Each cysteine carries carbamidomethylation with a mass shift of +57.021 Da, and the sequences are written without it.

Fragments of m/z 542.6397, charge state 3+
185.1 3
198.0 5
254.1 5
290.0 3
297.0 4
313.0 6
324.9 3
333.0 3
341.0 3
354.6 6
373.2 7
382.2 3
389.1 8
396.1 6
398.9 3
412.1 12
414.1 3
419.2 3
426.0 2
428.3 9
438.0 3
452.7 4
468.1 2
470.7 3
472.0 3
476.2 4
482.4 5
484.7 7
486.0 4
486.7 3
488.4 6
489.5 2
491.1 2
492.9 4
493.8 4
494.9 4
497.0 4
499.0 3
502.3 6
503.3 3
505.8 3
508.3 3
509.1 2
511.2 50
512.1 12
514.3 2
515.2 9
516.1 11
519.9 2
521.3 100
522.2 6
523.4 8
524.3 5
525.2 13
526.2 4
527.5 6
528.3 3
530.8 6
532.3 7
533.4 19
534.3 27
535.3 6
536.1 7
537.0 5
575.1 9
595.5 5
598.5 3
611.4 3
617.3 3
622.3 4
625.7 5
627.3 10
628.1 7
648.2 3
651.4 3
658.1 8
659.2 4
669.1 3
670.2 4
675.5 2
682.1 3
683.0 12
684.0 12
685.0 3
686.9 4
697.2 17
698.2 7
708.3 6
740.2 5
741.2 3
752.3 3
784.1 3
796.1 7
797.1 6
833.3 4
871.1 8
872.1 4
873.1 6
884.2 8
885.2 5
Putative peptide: RPKPGGDM[+15.9949]ILGDLLK
Conf.: confident
Modifications: oxidation on M8
Chemical formula: C71H124N20O21S
Monoisotopic mass: 1624.8971 Da
Precursor mass error: +0.1 ppm
Order not shown by the fragments: R1-P2, P4-M8, I9-D12, L13-K15
Ion assignments:
m/z 627.3: b12++
m/z 428.3: b8++
m/z 254.1: b2
m/z 382.2: b3

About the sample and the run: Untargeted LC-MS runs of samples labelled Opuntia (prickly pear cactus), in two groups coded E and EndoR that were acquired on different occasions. Protease: trypsin. Fragmented by CID. MS2 resolution: low (0.5 m/z tolerance).